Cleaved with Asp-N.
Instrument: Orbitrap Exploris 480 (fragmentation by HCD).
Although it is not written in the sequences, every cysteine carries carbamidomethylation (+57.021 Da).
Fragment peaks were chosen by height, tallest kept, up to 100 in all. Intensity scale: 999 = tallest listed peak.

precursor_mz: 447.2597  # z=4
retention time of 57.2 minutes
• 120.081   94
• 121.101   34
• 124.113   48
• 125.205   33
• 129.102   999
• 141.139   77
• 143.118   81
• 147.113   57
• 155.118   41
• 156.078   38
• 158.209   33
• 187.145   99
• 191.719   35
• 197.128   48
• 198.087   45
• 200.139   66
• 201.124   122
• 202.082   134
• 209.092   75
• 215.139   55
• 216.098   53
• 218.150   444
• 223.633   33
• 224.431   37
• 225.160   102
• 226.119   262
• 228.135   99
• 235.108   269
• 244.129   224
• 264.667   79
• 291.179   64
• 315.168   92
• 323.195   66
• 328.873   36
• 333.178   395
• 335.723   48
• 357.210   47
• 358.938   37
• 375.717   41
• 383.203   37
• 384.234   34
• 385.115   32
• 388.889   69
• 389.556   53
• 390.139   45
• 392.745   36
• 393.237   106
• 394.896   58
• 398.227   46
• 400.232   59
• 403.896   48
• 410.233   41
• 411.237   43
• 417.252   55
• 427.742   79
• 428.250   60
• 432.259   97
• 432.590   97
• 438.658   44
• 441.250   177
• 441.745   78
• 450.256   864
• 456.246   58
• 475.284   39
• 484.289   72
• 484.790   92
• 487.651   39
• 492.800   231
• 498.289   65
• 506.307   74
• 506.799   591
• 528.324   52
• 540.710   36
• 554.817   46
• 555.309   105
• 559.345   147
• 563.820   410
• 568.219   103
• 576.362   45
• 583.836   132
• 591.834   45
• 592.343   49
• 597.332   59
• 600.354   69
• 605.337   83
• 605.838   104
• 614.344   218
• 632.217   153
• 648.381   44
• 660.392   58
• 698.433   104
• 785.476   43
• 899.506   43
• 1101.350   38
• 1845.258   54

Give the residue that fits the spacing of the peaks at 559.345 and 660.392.
The separation is 101.047, consistent with threonine (T) at residue mass 101.048.

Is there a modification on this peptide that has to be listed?
No.

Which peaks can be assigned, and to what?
{"450.256": "b8²⁺", "506.799": "b9²⁺", "218.150": "y2", "563.820": "b10²⁺", "333.178": "y3", "244.129": "internal-DK", "614.344": "b11²⁺", "441.250": "b8-H2O²⁺", "559.345": "y5", "202.082": "internal-SN", "201.124": "y2-NH3", "393.237": "b7²⁺", "555.309": "b10-NH3²⁺", "605.838": "b11-NH3²⁺", "698.433": "b6", "187.145": "internal-TL-CO", "228.135": "internal-NI", "315.168": "y3-H2O", "605.337": "b11-H2O²⁺", "264.667": "b4²⁺", "441.745": "b8-NH3²⁺", "200.139": "y2-H2O", "498.289": "b9-NH3²⁺", "291.179": "b5-H2O²⁺", "428.250": "y4-H2O", "400.232": "b3", "660.392": "y6", "215.139": "internal-TL", "216.098": "internal-NT", "528.324": "b4", "197.128": "internal-TL-H2O", "554.817": "b10-H2O²⁺", "198.087": "internal-NT-H2O", "899.506": "b8", "383.203": "b3-NH3", "384.234": "b7-H2O²⁺", "223.633": "y4²⁺"}

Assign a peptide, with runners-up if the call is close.
DRKKAVSNINTLLDKA 0.99

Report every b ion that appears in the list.
b3, b4, b6, b7, b8, b9, b10 and b11.

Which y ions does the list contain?
y2, y3, y4, y5 and y6.

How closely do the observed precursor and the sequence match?
The computed m/z is 447.2600; the error is therefore -0.6 ppm.